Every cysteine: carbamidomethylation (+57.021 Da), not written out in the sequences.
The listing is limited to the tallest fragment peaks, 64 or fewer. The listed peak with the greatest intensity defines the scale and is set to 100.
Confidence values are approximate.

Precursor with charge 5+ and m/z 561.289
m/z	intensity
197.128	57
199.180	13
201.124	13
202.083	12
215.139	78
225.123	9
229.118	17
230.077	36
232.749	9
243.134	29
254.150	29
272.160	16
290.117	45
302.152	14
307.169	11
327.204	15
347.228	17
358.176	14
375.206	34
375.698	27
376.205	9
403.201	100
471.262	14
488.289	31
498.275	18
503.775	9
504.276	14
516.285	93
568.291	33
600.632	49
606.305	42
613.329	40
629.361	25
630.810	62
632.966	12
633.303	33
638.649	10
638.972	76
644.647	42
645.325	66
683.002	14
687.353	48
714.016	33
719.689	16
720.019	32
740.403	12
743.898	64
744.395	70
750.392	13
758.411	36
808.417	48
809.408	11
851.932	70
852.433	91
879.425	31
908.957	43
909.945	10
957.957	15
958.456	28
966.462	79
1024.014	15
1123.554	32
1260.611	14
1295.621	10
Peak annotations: y3 347.228, y5 613.329, y5^2+ 307.169, y6 750.392, y6^2+ 375.698, y7 879.425, y9 1123.554, y10 1260.611, y10^2+ 630.810, y11^2+ 687.353, y12^2+ 743.898, y13^2+ 808.417, y14^2+ 851.932, y14^3+ 568.291, y15^2+ 908.957, y15^3+ 606.305, y16^2+ 966.462, y16^3+ 644.647, b2 215.139, b3 272.160, b4 403.201, b5 516.285, b7 758.411, y16-17^2+ 957.957, b2-18 197.128, b3-18 254.150, b5-18 498.275, b7-18 740.403, a4 375.206, a5 488.289, int. SL 201.124, int. NS 202.083, int. LE-18 225.123, int. ID 229.118, int. DN 230.077, int. LE 243.134, int. TGM 290.117, int. GML 302.152, y12^2+ 13C 744.395, y14^2+ 13C 852.433, y16-17^2+ 13C 958.456
Call: ITGMLLEIDNSELLHMLEHHESLK (very strong, 99%)
PTMs: none
Molecular formula: C122H200N32O39S2
Theoretical neutral mass: 2801.4092 Da
Bonds covered: 17 of 23
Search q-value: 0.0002
Precursor neutral mass: 2801.409 Da
Stretches of unproven order: I1-T2, L6-E7, M16-L17, H20-E21, S22-K24

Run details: Experimental condition: material: salivary glands (mature females); extract: soluble protein, trypsin digest. The proteins were cleaved with trypsin. Mass spectrometer used: Q Exactive Plus.